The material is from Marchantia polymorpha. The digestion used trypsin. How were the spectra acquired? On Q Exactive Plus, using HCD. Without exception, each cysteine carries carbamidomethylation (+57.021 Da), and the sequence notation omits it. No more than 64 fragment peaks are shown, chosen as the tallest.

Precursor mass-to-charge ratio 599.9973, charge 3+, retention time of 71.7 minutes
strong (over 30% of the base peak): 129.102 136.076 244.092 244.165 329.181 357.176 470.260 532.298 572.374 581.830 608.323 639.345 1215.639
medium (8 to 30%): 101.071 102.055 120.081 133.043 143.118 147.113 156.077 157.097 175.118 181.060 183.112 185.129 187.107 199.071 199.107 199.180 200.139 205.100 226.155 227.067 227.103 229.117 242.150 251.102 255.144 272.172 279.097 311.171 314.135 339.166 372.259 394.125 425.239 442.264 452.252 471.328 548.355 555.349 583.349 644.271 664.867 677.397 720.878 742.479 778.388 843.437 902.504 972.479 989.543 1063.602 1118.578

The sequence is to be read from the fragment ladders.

Precursor at m/z 599.9973 and 3+, hence neutral mass 1796.970 Da.

y series, C-terminal end first, starting from the mass of water plus a proton (19.018):
y1 147.113: +128.095 = K
y2 244.165: +97.052 = P
y3 372.259: +128.094 = K
y4 471.328: +99.069 = V
y5 572.374: +101.046 = T
y7 742.479: +170.105 = possibly A + V, or G + L/I
y8 902.504: +160.025 = C(+57.02)
y9 989.543: +87.039 = S
y10 1118.578: +129.035 = E
y11 1215.639: +97.061 = P
From the final y ion to the full peptide (MH+): 582.34 = an unresolved gap

Stepping through the b ions from the N-terminus, beginning from a proton (1.007):
b2 229.117: +228.110 = possibly D + L/I, or E + V, or M + P
b? 357.176: +128.059 = possibly Q, or A + G
b? 470.260: +113.084 = L/I
b? 583.349: +113.089 = L/I

These steps get as far as [228.110][128.059]LLPESC[170.105]TVKPK, leaving the gaps open. Each L may be isoleucine.

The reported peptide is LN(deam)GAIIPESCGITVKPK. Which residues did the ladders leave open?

LN(deam) accounts for the 228.110 gap (calc. 228.111).
GA accounts for the 128.059 gap (calc. 128.059).
GI accounts for the 170.105 gap (calc. 170.106).
The peptide's calculated mass is 1796.971 Da.

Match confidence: 98%
Assigned peaks: {"Imm-E": 102.055, "y1-H2O": 129.102, "Imm-C(cam)": 133.043, "y1": 147.113, "int. AI": 185.129, "int. PE-CO": 199.107, "y2-H2O": 226.155, "int. PE": 227.103, "b2": 229.117, "int. GAI": 242.150, "int. N(deam)GA": 244.092, "y2": 244.165, "int. PES": 314.135, "a4": 329.181, "b4-H2O": 339.166, "b4": 357.176, "y3": 372.259, "a5": 442.264, "b5-H2O": 452.252, "b5": 470.260, "y4": 471.328, "y5-NH3": 555.349, "y5": 572.374, "b6": 583.349, "y11++": 608.323, "int. PESCGI": 644.271, "y12++": 664.867, "y7": 742.479, "y8": 902.504, "y9": 989.543, "y10": 1118.578, "y11": 1215.639}